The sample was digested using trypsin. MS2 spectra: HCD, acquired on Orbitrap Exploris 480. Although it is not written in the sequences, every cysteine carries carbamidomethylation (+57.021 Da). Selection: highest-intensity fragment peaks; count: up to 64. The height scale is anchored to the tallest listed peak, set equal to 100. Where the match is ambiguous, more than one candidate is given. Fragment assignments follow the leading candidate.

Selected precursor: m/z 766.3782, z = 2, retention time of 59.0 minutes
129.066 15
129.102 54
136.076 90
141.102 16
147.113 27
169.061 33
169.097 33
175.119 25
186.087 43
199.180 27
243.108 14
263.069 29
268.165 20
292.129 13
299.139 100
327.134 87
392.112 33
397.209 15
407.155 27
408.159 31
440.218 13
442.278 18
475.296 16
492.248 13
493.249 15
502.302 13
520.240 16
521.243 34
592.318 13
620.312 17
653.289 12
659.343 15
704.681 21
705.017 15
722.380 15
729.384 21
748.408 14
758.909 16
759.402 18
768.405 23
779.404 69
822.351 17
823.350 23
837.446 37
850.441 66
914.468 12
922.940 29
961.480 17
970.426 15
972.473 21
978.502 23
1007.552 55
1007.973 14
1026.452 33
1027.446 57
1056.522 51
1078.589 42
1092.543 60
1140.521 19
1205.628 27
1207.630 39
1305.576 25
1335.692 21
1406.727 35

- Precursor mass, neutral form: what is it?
  Neutral mass = 2 × (m/z − 1.00728) = 1530.742 Da.

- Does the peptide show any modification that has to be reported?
  None.

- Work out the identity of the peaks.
  147.113,y1
502.302,y5
722.380,y7
779.404,y8
850.441,y9
978.502,y10
1092.543,y11
1205.628,y12
327.134,b2
440.218,b3
129.102,y1-18
961.480,y10-17
299.139,a2
186.087,int(AGG)
136.076,imm(Y)

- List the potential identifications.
  YYINQAGGYGNLAK, secure, 99%
Probable co-eluting peptide: ILDEM[Oxidation]NASAEPVRA/2 at m/z 766.38, with y4 442.278, y7 729.384, y9 914.468, y12 1305.576